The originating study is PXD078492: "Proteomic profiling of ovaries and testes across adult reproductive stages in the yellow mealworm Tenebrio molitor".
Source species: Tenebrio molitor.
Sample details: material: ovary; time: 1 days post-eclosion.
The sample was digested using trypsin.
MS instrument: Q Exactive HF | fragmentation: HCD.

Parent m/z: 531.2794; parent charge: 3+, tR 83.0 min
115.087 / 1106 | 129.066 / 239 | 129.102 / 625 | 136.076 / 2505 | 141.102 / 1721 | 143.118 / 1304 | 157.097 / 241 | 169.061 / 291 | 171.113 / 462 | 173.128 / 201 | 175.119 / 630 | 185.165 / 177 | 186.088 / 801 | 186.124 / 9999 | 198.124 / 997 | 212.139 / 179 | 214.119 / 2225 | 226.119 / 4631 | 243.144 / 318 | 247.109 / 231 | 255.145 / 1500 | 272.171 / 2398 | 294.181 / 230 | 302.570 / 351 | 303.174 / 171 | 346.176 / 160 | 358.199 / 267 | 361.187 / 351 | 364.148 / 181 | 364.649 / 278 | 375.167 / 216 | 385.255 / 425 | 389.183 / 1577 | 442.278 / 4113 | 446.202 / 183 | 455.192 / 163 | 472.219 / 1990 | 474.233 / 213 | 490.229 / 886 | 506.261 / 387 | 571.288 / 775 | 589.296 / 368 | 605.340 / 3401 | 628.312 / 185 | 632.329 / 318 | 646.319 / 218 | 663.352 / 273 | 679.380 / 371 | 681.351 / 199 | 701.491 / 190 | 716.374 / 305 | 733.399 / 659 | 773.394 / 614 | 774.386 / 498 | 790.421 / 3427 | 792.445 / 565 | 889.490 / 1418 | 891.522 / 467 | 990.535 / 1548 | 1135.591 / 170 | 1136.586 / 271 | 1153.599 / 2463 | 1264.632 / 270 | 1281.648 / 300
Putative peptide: [Carbamidomethyl]-GVPQYTVGQYGIPR (70%)
Observed mass: 1590.816 Da
Annotation:
115.087 / 1106 "n/a" | 129.066 / 239 "n/a" | 129.102 / 625 "int. VG-CO" | 136.076 / 2505 "imm. Y" | 141.102 / 1721 "n/a" | 143.118 / 1304 "int. GI-CO" | 157.097 / 241 "int. VG" | 169.061 / 291 "n/a" | 171.113 / 462 "int. GI" | 173.128 / 201 "n/a" | 175.119 / 630 "y1" | 185.165 / 177 "n/a" | 186.088 / 801 "int. GQ" | 186.124 / 9999 "a2" | 198.124 / 997 "int. PQ-CO" | 212.139 / 179 "n/a" | 214.119 / 2225 "b2" | 226.119 / 4631 "int. PQ" | 243.144 / 318 "n/a" | 247.109 / 231 "n/a" | 255.145 / 1500 "y2-NH3" | 272.171 / 2398 "y2" | 294.181 / 230 "n/a" | 302.570 / 351 "n/a" | 303.174 / 171 "y5(2+)" | 346.176 / 160 "n/a" | 358.199 / 267 "n/a" | 361.187 / 351 "n/a" | 364.148 / 181 "n/a" | 364.649 / 278 "n/a" | 375.167 / 216 "n/a" | 385.255 / 425 "y3" | 389.183 / 1577 "int. PQY" | 442.278 / 4113 "y4" | 446.202 / 183 "n/a" | 455.192 / 163 "n/a" | 472.219 / 1990 "n/a" | 474.233 / 213 "n/a" | 490.229 / 886 "int. PQYT" | 506.261 / 387 "n/a" | 571.288 / 775 "n/a" | 589.296 / 368 "int. PQYTV" | 605.340 / 3401 "y5" | 628.312 / 185 "n/a" | 632.329 / 318 "y11-H2O(2+)" | 646.319 / 218 "int. PQYTVG" | 663.352 / 273 "n/a" | 679.380 / 371 "n/a" | 681.351 / 199 "y12-NH3(2+)" | 701.491 / 190 "n/a" | 716.374 / 305 "y6-NH3" | 733.399 / 659 "y6" | 773.394 / 614 "y7-NH3" | 774.386 / 498 "n/a" | 790.421 / 3427 "y7" | 792.445 / 565 "n/a" | 889.490 / 1418 "y8" | 891.522 / 467 "n/a" | 990.535 / 1548 "y9" | 1135.591 / 170 "y10-H2O" | 1136.586 / 271 "n/a" | 1153.599 / 2463 "y10" | 1264.632 / 270 "y11-NH3" | 1281.648 / 300 "y11"